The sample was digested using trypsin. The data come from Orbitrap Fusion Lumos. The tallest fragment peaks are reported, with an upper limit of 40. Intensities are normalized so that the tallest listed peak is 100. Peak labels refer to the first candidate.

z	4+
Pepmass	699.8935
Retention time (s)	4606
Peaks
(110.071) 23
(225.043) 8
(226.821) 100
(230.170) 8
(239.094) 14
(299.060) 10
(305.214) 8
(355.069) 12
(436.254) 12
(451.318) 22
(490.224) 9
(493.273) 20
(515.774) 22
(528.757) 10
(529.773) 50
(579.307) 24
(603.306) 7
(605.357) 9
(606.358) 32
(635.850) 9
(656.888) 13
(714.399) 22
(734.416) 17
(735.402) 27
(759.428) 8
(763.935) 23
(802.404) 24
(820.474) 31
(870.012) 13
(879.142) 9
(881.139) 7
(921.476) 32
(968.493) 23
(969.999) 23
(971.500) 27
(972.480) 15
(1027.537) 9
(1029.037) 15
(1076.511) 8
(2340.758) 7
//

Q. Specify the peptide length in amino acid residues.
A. It contains 17 residues.

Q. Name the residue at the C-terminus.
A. It is lysine (K).

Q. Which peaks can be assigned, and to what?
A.
451.32	y1 +K[TMTpro]
656.89	y7^2+
714.40	y8^2+ +D
763.94	y9^2+ +V
820.47	y10^2+ +L
870.01	y11^2+ +V
436.25	b1 +[TMTpro]-M
493.27	b2 +G
606.36	b3 +I
735.40	b4 +E
921.48	b5 +W
529.77	b6^2+ +H
579.31	b7^2+ +V
635.85	b8^2+ +L
110.07	imm(H)
305.21	whole tag

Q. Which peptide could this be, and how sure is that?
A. [TMTpro]-MGIEWHVLVDGDEAGK[TMTpro]K[TMTpro], 99%

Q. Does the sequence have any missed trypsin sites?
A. Yes; the enzyme missed 1, after K16.

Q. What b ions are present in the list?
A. b1, b2, b3, b4, b5, b6, b7 and b8.